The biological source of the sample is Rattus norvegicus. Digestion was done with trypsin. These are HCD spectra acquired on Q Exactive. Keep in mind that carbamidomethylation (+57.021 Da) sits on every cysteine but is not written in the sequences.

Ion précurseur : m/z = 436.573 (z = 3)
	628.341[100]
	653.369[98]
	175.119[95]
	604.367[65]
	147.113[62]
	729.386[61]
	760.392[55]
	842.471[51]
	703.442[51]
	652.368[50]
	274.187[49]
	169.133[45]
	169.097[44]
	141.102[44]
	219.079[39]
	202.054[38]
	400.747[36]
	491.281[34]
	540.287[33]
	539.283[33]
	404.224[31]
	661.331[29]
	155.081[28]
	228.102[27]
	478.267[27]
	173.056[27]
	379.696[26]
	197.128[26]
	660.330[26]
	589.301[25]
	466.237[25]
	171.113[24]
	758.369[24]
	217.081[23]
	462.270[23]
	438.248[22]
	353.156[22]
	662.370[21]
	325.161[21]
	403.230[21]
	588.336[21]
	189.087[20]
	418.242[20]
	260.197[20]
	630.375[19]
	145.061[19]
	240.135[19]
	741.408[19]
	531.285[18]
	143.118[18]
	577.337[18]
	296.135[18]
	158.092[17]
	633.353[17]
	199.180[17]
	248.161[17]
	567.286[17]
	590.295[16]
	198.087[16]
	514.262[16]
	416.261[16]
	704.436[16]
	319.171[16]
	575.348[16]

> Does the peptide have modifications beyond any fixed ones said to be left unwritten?
No reportable modification.

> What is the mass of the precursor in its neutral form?
1306.697 Da [(m/z − 1.00728) × 3].

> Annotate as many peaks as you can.
y1 175.119, y2 274.187, y3 403.230, y4 531.285, y5 628.341, y6 729.386, y7 842.471, b2 171.113, b5 466.237, y1-NH3 158.092, y4-NH3 514.262, y11-NH3 2+ 589.301, b7-H2O 662.370, a2 143.118, a5 438.248, int. TGH 296.135, int. GTGH 353.156

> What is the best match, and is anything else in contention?
LGTGHLTPQEVR, probability 0.99

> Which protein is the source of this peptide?
LETM1 domain containing 1 (Letmd1, B0K026), residues 293 to 304 (not unique: other genes encoding it, 1).